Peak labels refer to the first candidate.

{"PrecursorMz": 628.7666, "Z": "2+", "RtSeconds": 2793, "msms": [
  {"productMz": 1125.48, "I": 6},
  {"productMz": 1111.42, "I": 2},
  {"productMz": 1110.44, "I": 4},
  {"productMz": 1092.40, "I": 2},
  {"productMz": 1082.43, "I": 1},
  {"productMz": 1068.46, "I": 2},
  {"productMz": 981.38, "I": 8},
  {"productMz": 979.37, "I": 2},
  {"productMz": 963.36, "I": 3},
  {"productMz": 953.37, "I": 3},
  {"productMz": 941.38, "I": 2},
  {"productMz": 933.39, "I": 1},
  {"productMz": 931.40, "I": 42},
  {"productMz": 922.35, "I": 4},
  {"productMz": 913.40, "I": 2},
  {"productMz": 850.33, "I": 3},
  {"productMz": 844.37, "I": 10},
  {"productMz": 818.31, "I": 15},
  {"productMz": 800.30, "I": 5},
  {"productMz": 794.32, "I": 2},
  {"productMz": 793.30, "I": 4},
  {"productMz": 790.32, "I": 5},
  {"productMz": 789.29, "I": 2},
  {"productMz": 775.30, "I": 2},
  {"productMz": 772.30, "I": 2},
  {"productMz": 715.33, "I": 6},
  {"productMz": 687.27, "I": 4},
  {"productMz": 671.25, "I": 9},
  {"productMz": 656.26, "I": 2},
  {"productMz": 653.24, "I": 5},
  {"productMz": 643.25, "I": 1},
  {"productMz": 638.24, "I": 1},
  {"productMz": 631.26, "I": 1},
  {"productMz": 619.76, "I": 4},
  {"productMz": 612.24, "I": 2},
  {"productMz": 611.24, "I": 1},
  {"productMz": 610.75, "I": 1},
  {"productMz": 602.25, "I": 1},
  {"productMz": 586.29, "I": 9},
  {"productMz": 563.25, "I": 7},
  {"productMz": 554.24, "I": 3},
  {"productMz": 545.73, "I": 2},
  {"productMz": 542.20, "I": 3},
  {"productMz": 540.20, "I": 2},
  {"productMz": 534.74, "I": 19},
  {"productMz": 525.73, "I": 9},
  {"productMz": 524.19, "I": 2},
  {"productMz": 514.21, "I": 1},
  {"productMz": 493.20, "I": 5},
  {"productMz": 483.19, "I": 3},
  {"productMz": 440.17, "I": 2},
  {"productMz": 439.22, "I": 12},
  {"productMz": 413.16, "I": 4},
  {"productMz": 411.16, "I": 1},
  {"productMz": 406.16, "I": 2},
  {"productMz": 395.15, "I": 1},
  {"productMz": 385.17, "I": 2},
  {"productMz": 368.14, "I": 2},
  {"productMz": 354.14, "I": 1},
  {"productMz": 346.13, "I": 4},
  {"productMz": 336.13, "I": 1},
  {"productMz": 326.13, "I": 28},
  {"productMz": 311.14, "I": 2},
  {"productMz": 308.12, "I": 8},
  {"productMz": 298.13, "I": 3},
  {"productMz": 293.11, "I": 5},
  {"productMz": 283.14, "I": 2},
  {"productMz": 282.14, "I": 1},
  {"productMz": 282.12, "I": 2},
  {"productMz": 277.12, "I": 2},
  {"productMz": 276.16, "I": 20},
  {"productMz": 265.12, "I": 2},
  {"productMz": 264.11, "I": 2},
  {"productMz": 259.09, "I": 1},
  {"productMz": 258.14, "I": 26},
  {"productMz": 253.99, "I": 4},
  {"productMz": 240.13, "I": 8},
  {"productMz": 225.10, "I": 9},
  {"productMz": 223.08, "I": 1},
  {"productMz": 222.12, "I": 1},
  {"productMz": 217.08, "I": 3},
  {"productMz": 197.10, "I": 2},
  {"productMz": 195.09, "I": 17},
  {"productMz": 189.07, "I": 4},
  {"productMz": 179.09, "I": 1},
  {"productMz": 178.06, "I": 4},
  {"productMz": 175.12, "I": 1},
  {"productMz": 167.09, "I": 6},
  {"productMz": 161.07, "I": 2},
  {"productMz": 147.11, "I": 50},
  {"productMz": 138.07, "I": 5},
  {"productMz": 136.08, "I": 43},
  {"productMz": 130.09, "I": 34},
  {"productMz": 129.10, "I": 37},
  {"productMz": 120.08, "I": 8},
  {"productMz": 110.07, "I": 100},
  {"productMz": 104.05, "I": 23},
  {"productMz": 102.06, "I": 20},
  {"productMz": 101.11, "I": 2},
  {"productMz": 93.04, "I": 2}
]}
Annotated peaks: y1 at 147.11, y2 at 276.16, y3 at 439.22, y4 at 586.29, y5 at 715.33, y6 at 844.37, y7 at 931.40, y8 at 1068.46, y8 2+ at 534.74, y9 at 1125.48, y9 2+ at 563.25, b2 at 189.07, b3 at 326.13, b4 at 413.16, b5 at 542.20, b6 at 671.25, b6 2+ at 336.13, b7 at 818.31, b8 at 981.38, y1-H2O at 129.10, y1-NH3 at 130.09, y2-H2O at 258.14, y7-H2O at 913.40, y8-H2O 2+ at 525.73, y9-H2O 2+ at 554.24, b3-H2O at 308.12, b4-H2O at 395.15, b5-H2O at 524.19, b6-H2O at 653.24, b7-H2O at 800.30, b8-H2O at 963.36, a2 at 161.07, a3 at 298.13, a4 at 385.17, a5 at 514.21, a7 at 790.32, parent-H2O 2+ at 619.76, int GH-CO at 167.09, int GH at 195.09, int HS-CO at 197.10, int SE at 217.08, int HS at 225.10, int EE at 259.09, int GHS-H2O at 264.11, int YE-CO at 265.12, int EF at 277.12, int GHS at 282.12, int FY-CO at 283.14, int YE at 293.11, int FY at 311.14, int SEE at 346.13, int HSE at 354.14, int EEF at 406.16, int GHSE at 411.16, int HSEE at 483.19, int SEEF at 493.20, Imm-K at 101.11, Imm-E at 102.06, Imm-M at 104.05, Imm-H at 110.07, Imm-F at 120.08, Imm-Y at 136.08
First choice: MGHSEEFYEK 0.99
Modifications: none | Chemical formula: C55H77N13O19S | Monoisotopic mass: 1255.5179 Da | Bond coverage: 9 of 9 | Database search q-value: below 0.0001 | From protein: Ribosomal protein l7/l12-like protein (LtaPh_1401400, A0A640KCL6) | Location: 58-67 | Neutral mass: 1255.519 Da

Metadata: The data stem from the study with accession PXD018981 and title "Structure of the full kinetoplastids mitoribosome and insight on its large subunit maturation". Species in the dataset: Leishmania tarentolae and Trypanosoma cruzi cruzi. Proteins were proteolysed with trypsin. MS/MS acquired on Q Exactive.